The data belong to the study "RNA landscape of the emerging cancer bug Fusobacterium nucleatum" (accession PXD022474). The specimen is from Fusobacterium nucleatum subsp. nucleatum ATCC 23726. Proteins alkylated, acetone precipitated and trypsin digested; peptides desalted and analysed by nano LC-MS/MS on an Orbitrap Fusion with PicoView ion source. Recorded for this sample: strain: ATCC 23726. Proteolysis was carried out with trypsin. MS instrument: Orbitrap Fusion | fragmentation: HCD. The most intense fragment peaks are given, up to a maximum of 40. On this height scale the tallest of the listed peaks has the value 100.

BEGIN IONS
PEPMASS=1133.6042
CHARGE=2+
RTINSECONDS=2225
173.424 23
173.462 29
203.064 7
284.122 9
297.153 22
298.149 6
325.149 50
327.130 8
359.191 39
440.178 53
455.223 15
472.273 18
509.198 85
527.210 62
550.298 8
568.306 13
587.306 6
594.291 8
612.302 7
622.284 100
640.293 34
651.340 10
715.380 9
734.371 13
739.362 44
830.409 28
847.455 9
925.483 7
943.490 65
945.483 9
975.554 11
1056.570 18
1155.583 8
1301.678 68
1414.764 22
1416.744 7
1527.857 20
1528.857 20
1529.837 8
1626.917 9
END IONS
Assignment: [Gln->pyro-Glu]-QNVDSLVIIPNDKLFDLPDK - 99%
Mods: cyclisation to pyroglutamate on the N-terminus
Precursor mass error: +2.0 ppm
Intensity explained: 77%
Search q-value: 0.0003
Source protein: Cell division protein FtsZ (ftsZ, D5RBA6)
Residues: 153-172
Observed mass: 2265.194 Da
Order not fixed by the main ion series: Q1-V3, P10-D12, P18-K20
Fragment ions: 203.06: int DS, 297.15: a3, 325.15: b3, 327.13: int PND, 359.19: y3, 440.18: b4, 455.22: int PNDK, 472.27: y4, 509.20: b5-H2O, 527.21: b5, 568.31: int PNDKL, 587.31: y5, 594.29: y10-NH3²⁺, 612.30: a6, 622.28: b6-H2O, 640.29: b6, 651.34: y11²⁺, 715.38: int PNDKLF, 734.37: y6, 739.36: b7, 847.46: y7, 975.55: y8, 1301.68: y11, 1414.76: y12, 1527.86: y13, 1528.86: y13 13C, 1626.92: y14